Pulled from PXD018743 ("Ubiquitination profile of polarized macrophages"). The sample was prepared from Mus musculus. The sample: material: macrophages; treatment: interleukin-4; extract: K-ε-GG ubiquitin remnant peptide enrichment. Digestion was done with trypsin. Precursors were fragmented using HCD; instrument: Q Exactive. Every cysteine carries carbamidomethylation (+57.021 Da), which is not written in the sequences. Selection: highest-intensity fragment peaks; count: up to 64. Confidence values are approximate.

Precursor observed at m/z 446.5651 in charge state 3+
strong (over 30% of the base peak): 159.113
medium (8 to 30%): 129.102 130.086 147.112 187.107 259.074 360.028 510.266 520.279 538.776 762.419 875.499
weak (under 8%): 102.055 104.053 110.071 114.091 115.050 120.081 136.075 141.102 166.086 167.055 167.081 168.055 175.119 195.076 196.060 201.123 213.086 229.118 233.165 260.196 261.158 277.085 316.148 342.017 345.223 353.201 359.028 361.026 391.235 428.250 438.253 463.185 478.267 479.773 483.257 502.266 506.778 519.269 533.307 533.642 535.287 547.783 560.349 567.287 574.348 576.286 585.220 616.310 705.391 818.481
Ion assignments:
102.055 E immonium
104.053 M immonium
129.102 y1-H2O
130.086 y1-NH3
147.112 y1
159.113 a2
187.107 b2
201.123 int(VE-CO)
229.118 int(VE)
259.074 int(EM(+15.99)-H2O)
260.196 y2
277.085 int(EM(+15.99))
316.148 b3
391.235 y3
438.253 y6++
463.185 b4
502.266 y4-H2O
520.279 y4
567.287 y8-H2O++
616.310 int(LK(+114.04)EM)
762.419 y5
875.499 y6
Proposed peptide: SVEM(+15.99)LK(+114.04)EMIK - 99%
Mods: oxidation on M4 and a diglycine remnant of ubiquitin on K6; Elemental formula: C56H100N14O19S2; Monoisotopic mass: 1336.6731 Da; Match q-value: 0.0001; Source protein: Pyruvate kinase PKM (Pkm, P52480); Organism: Mus musculus; Precursor neutral mass: 1336.673 Da